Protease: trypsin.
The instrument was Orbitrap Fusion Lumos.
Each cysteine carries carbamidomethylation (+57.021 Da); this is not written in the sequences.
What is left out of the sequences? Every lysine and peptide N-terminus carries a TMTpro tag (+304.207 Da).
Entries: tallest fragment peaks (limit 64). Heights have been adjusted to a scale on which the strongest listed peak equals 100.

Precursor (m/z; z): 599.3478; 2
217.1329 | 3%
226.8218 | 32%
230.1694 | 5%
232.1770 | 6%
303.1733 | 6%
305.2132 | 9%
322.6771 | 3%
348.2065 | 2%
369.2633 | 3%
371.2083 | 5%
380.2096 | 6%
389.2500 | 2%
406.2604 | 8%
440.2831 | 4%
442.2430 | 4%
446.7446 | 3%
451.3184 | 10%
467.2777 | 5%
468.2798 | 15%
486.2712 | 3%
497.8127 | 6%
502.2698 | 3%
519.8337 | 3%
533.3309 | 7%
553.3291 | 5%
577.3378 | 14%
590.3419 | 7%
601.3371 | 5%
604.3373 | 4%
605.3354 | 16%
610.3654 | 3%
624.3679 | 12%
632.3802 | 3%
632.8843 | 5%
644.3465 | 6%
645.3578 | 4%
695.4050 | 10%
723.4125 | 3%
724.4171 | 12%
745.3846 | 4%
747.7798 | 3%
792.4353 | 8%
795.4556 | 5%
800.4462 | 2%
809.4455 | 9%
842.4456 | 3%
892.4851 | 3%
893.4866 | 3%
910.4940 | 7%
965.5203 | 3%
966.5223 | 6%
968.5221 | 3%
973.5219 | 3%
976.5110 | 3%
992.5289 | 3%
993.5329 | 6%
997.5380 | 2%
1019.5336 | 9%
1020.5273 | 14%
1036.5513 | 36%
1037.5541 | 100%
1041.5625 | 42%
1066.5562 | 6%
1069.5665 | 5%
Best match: TFAANTIR (prob. 0.90)
Mass error: -2.3 ppm | Explained intensity: 15% | Order not fixed by the main ion series: I7-R8
Assignments: 305.2132: whole tag, 389.2500: y3, 406.2604: b1, 486.2712: y4-NH3, 553.3291: b2, 590.3419: p-H2O++, 624.3679: b3, 695.4050: b4, 792.4353: y7, 809.4455: b5, 892.4851: b6-H2O, 910.4940: b6